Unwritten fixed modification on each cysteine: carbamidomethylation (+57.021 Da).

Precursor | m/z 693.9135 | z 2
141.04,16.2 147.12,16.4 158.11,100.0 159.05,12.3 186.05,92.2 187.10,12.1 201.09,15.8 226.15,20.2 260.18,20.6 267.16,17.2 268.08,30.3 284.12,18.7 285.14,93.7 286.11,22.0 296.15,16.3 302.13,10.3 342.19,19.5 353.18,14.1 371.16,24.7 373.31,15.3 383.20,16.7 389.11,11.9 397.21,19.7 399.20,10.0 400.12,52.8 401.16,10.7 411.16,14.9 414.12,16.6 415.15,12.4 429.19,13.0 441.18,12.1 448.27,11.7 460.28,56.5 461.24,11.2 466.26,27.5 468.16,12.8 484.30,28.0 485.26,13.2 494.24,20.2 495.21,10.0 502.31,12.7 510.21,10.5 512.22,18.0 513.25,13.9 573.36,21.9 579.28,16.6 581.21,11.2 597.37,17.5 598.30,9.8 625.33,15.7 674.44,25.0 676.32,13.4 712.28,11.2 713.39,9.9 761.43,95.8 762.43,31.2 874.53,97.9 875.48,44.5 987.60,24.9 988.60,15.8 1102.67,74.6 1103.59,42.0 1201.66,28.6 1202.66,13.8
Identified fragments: [(147.12, "y1"), (260.18, "y2"), (373.31, "y3"), (460.28, "y4"), (573.36, "y5"), (674.44, "y6"), (761.43, "y7"), (874.53, "y8"), (987.60, "y9"), (1102.67, "y10"), (1201.66, "y11"), (186.05, "b2"), (285.14, "b3"), (400.12, "b4"), (513.25, "b5"), (267.16, "b3-H2O"), (268.08, "b3-NH3"), (383.20, "b4-NH3"), (158.11, "a2"), (401.16, "b4 13C"), (461.24, "y4 13C"), (762.43, "y7 13C"), (875.48, "y8 13C"), (988.60, "y9 13C"), (1103.59, "y10 13C"), (1202.66, "y11 13C")]
Matches:
  NAVDILSTISILK | confident
Elemental formula: C62H111N15O20
Monoisotopic mass: 1385.8130 Da
Share of listed intensity explained: 65%
Backbone bonds with an ion: 11 of 12
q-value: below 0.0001
From protein: Methylglyoxal synthase (mgsA, Q10YJ6)
Location: 9-21
Residues the ladder does not order: N1-A2

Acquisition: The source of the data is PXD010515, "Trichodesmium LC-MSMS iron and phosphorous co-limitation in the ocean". Taxon: Trichodesmium erythraeum IMS101. The sample: strain: IMS101. The peptides result from digestion with trypsin. Acquired on Orbitrap Fusion. Low-resolution MS/MS; allow 0.5 m/z on fragment masses.